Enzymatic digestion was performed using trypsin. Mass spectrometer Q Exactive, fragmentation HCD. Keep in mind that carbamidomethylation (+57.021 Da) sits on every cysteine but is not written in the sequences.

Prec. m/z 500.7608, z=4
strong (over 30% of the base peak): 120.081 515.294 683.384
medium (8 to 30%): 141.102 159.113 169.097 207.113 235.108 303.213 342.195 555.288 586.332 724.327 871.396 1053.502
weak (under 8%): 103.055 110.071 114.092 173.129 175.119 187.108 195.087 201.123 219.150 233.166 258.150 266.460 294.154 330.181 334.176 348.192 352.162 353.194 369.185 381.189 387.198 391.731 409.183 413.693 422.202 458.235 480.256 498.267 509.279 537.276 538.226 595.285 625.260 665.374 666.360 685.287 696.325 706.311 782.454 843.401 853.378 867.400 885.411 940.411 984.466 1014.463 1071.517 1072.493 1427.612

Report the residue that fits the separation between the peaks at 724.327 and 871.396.
The distance between the peaks is 147.069, which fits the residue mass of phenylalanine (F), 147.068.

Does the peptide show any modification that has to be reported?
The answer is no.

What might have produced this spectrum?
SVGHVDEFLSFVPAPDRK
Estimated probability: 0.99

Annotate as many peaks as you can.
[(683.384, "y6"), (120.081, "immonium F"), (515.294, "y4"), (159.113, "a2"), (235.108, "int. SF"), (342.195, "y6++"), (724.327, "b7"), (871.396, "b8"), (207.113, "int. SF-CO"), (586.332, "y5"), (1053.502, "b10-H2O"), (169.097, "b2-H2O"), (303.213, "y2"), (330.181, "int. FLS-H2O"), (595.285, "b6"), (381.189, "b4"), (480.256, "b5"), (843.401, "a8"), (409.183, "int. GHVD"), (258.150, "y4++"), (391.731, "y7++"), (666.360, "y6-NH3"), (187.108, "b2"), (853.378, "b8-H2O"), (537.276, "int. PAPDR"), (498.267, "y4-NH3"), (706.311, "b7-H2O"), (195.087, "int. GH"), (782.454, "y7"), (1071.517, "b10"), (294.154, "int. VGH"), (110.071, "immonium H"), (353.194, "a4"), (348.192, "int. FLS"), (665.374, "y6-H2O"), (334.176, "int. SFV"), (201.123, "int. LS"), (173.129, "int. LS-CO"), (352.162, "int. HVD")]